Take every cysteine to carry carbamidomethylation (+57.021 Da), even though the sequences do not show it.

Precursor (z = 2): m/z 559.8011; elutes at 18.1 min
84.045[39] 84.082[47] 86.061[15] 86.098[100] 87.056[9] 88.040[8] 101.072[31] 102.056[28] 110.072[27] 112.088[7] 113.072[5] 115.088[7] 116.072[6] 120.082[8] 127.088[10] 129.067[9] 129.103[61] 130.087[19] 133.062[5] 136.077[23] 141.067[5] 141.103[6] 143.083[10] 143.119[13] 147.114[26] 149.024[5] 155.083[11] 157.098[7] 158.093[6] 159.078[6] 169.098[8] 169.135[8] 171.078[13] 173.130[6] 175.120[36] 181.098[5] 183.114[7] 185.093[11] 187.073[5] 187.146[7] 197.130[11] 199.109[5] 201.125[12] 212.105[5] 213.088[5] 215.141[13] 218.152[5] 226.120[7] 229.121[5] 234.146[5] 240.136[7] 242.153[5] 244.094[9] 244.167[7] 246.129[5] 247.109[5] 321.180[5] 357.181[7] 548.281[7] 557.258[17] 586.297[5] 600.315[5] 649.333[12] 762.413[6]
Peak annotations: 175.120 (y1), 548.281 (y5), 649.333 (y6), 762.413 (y7), 229.121 (b2), 357.181 (b3), 158.093 (y1-NH3), 201.125 (a2), 84.045 (imm. Q-NH3), 86.098 (imm. L/I), 87.056 (imm. N), 88.040 (imm. D), 101.072 (imm. Q), 112.088 (imm. R-NH3)
Candidate sequences: {"LDQLTTNSAR": "secure"}
Modified residues: none | Precursor mass error: +13.3 ppm | Intensity explained: 34% | Backbone bonds with an ion: 5 of 9 | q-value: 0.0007 | Protein match: Glial fibrillary acidic protein (Gfap, P47819) | Residues whose order the peaks leave open: L1-D2, T6-A9

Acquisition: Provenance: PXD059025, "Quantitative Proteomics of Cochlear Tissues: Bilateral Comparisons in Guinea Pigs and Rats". Organisms in this study: Rattus norvegicus and Cavia porcellus. The sample: run type: fraction series; material: cochlea (whole tissue); health: healthy; extract: SDS-PAGE in-gel trypsin digest; fraction: gel slice 4. Proteins were proteolysed with trypsin. The measurements used Q Exactive as the mass spectrometer and HCD for fragmentation.